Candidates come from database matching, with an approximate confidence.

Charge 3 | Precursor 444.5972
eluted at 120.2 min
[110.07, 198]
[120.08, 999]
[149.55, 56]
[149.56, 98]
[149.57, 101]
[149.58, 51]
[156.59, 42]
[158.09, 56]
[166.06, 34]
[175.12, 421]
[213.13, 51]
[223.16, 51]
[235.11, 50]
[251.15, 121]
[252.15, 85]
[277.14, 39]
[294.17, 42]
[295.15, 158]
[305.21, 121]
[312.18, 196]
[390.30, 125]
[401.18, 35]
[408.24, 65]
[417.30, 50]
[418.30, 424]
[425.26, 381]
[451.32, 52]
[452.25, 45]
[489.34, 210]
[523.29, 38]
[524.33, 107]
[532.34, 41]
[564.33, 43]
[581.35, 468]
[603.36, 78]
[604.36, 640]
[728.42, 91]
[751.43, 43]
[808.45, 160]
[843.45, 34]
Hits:
  (+304.21)-LADFGVLHR, very strong, 99%
Modifications: a TMTpro tag on the N-terminus
Elemental formula: C55[13C]7H99N15[15N]2O15
Calculated monoisotopic mass: 1330.7682 Da
Matched intensity: 86%
Cleavages seen: 8 of 8
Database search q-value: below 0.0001
Protein match: Threonine--tRNA ligase 1, cytoplasmic (Tars1, Q9D0R2)
Location: 433-441
Organism: Mus musculus
Measured neutral mass: 1330.770 Da
Annotated peaks:
[110.07, 198] imm H
[120.08, 999] imm F
[149.55, 56] n/a
[149.56, 98] n/a
[149.57, 101] n/a
[149.58, 51] n/a
[156.59, 42] y2++
[158.09, 56] y1-NH3+
[166.06, 34] n/a
[175.12, 421] y1+
[213.13, 51] y3++
[223.16, 51] int LH-CO
[235.11, 50] n/a
[251.15, 121] int LH
[252.15, 85] n/a
[277.14, 39] n/a
[294.17, 42] y2-H2O+
[295.15, 158] y2-NH3+
[305.21, 121] whole tag
[312.18, 196] y2+
[390.30, 125] a1+
[401.18, 35] n/a
[408.24, 65] y3-NH3+
[417.30, 50] n/a
[418.30, 424] b1+
[425.26, 381] y3+
[451.32, 52] n/a
[452.25, 45] n/a
[489.34, 210] b2+
[523.29, 38] n/a
[524.33, 107] y4+
[532.34, 41] n/a
[564.33, 43] y5-NH3+
[581.35, 468] y5+
[603.36, 78] n/a
[604.36, 640] b3+
[728.42, 91] y6+
[751.43, 43] b4+
[808.45, 160] b5+
[843.45, 34] y7+

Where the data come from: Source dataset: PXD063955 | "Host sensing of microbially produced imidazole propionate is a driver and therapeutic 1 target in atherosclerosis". The sample is from Mus musculus. enzyme=trypsin. Setup: Orbitrap Fusion, HCD.